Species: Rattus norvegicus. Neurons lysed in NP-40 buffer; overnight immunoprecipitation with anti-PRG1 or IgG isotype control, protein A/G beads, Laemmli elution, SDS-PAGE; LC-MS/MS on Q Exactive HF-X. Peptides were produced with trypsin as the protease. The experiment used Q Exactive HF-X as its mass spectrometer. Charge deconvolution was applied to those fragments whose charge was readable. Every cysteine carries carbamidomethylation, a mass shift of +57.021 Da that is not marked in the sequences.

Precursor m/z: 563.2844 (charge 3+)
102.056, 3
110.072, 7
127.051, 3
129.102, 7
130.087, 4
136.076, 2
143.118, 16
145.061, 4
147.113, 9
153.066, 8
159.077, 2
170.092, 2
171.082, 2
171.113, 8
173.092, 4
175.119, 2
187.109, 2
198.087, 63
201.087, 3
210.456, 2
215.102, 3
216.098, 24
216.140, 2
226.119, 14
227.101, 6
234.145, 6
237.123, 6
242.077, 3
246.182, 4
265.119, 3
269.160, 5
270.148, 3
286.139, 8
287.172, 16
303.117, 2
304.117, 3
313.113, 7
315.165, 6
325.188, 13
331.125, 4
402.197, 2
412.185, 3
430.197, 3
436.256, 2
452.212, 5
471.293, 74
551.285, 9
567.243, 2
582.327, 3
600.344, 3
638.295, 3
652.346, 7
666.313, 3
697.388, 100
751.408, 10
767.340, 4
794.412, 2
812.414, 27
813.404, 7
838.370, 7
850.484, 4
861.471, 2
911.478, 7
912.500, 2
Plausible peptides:
1. VGAHGSEEAVVFRDSK, highly likely
Elemental formula: C72H114N22O25
Explained intensity: 12%
Bond coverage: 7 of 15
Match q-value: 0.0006
From protein: Cytoskeleton-associated protein 4 (Ckap4, D3ZH41)
Residues: 362-377
Species: Rattus norvegicus
Interpreted peaks: 102.056 is immonium E; 110.072 is immonium H; 129.102 is a2; 130.087 is y1-NH3; 147.113 is y1; 234.145 is y2; 638.295 is b7; 652.346 is y5; 751.408 is y6; 767.340 is b8; 838.370 is b9; 850.484 is y7